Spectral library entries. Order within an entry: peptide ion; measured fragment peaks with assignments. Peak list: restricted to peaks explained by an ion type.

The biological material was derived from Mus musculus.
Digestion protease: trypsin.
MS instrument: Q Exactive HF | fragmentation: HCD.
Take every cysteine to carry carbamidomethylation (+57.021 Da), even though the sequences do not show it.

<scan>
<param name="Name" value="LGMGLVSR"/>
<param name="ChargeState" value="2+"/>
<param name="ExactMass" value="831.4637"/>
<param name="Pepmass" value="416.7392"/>
<mz_values>143.118 158.093 171.113 175.119 245.125 262.151 361.220 474.304 531.326 662.365 719.388</mz_values>
<intensity_values>150 238 100 999 72 70 96 63 457 152 485</intensity_values>
<label>"a2" "y1-NH3" "b2" "y1" "y2-NH3" "y2" "y3" "y4" "y5" "y6" "y7"</label>
</scan>
Conf.: 0.99

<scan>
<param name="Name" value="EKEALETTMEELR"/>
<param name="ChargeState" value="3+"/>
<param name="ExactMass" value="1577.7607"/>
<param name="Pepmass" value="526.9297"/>
<mz_values>158.093 175.119 185.092 240.135 258.145 271.177 288.203 369.177 417.246 440.214 546.289 553.300 677.330 778.378 879.425</mz_values>
<intensity_values>169 450 123 311 163 118 659 155 366 180 999 122 813 366 220</intensity_values>
<label>"y1-NH3" "y1" "b3-H2O 2+" "b2-H2O" "b2" "y2-NH3" "y2" "b3-H2O" "y3" "y7 2+" "y4" "b5-H2O" "y5" "y6" "y7"</label>
</scan>
Conf.: 0.99